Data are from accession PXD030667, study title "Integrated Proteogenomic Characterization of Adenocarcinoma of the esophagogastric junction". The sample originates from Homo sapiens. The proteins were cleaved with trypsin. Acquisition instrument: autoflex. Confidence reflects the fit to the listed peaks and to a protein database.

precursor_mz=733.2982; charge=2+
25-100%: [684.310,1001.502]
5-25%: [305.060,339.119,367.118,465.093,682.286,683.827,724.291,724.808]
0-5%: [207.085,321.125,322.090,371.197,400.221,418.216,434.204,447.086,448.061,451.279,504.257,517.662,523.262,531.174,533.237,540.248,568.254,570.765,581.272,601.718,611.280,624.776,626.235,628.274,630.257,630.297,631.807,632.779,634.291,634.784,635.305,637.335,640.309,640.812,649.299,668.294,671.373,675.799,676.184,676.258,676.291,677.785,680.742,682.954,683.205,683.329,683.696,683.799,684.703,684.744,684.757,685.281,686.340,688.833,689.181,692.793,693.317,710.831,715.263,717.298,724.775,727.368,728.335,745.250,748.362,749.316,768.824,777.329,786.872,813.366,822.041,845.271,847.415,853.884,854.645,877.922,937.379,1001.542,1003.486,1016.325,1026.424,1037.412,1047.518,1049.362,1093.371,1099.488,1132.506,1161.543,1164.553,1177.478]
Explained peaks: 684.310 [precursor-H3PO4^2+], 1001.502 [y11], 465.093 [b3], 367.118 [b3-H3PO4], 305.060 [b2], 724.291 [precursor-H2O^2+], 581.272 [y12^2+], 724.775 [precursor-NH3^2+], 601.718 [b12-H2O^2+], 1161.543 [y12], 207.085 [b2-H3PO4], 447.086 [b3-H2O], 1016.325 [b10], 847.415 [y9], 676.184 [b6]
Assignment: S[Phospho]HC[Carbamidomethyl]PGGPGGEFGVK (very low)
Measured neutral mass: 1464.582 Da